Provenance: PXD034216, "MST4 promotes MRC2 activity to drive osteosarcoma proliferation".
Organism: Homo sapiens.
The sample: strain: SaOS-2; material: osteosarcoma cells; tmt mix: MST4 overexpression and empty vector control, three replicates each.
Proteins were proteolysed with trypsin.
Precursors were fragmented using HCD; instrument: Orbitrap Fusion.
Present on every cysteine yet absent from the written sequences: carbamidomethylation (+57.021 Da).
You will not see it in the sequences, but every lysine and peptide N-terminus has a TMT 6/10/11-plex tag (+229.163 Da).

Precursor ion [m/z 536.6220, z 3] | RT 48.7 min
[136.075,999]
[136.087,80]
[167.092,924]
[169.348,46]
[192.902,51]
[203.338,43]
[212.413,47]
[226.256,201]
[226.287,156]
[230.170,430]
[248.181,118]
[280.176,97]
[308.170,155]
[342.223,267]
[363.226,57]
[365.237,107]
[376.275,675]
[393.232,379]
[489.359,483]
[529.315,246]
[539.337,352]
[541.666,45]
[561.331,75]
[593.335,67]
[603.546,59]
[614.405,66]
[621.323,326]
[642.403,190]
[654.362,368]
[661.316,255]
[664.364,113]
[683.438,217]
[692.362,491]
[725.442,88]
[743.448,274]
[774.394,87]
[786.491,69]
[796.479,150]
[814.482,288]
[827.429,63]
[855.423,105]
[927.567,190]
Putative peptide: YPMAYVDYK (prob. 99%)
Modified residues: only the fixed ones; Monoisotopic mass: 1606.8471 Da; Intensity explained: 47%; Protein: Mitochondrial import receptor subunit TOM34 (TOMM34, Q15785); Protein's organism: Homo sapiens; Observed mass: 1606.844 Da; Residues whose order the peaks leave open: P2-M3
Explained peaks: {"imm Y": 136.075, "intact tag": 230.170, "a1": 365.237, "y1": 376.275, "b1": 393.232, "y2": 539.337, "a3": 593.335, "b3": 621.323, "y3": 654.362, "a4": 664.364, "b4": 692.362, "a5": 827.429, "b5": 855.423}